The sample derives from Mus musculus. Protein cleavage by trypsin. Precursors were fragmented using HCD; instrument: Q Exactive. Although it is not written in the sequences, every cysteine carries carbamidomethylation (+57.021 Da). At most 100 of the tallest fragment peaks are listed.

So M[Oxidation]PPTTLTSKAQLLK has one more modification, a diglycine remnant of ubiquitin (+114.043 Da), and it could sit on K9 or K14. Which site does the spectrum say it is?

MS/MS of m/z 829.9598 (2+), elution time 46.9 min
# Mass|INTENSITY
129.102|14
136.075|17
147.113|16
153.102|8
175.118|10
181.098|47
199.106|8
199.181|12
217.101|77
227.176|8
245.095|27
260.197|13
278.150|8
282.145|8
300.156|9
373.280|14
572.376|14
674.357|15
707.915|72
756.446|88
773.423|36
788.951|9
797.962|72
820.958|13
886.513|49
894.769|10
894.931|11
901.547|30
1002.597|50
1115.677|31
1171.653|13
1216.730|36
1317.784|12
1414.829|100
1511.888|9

M[Oxidation]PPTTLTSK[GG]AQLLK, with K9 as the site. K9 accounts for y1 at 147.113, y3 at 373.280 and y5 at 572.376, which K14 cannot do.

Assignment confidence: high, 99%
Peak assignments:
y12	1414.829
y13++	756.446
a2	217.101
y12++	707.915
prec-CH4SO++	797.962
y8	1002.597
b2-CH4SO	181.098
y10	1216.730
y9	1115.677
y7	901.547
b2	245.095
y1	147.113
y5	572.376
y1-H2O	129.102
y3	373.280
y2	260.197
prec-H2O++	820.958
y11	1317.784
int. LL-CO	199.181
y13	1511.888
int. PTT	300.156
int. PTT-H2O	282.145
b3-CH4SO	278.150
int. LL	227.176